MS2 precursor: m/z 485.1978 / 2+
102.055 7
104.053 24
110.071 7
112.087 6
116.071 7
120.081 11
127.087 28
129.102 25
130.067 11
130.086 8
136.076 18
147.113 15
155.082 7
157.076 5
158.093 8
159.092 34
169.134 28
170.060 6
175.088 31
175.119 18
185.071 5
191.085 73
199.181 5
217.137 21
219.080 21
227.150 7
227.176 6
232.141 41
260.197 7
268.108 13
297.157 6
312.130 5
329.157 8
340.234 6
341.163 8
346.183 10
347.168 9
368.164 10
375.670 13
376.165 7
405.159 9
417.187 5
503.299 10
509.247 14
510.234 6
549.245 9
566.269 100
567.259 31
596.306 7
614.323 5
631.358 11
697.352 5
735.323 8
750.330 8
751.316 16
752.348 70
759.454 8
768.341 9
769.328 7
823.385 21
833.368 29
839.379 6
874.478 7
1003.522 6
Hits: unassigned
Measured neutral mass: 968.381 Da

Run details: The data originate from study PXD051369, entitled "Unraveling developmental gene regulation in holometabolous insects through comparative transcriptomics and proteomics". The sample material stems from Bombyx mori. Experimental condition: material: whole animal; time: egg, freshly laid (white); stage: egg. Proteins were digested with trypsin. Tandem mass spectra were obtained on Orbitrap Exploris 480 by means of HCD fragmentation.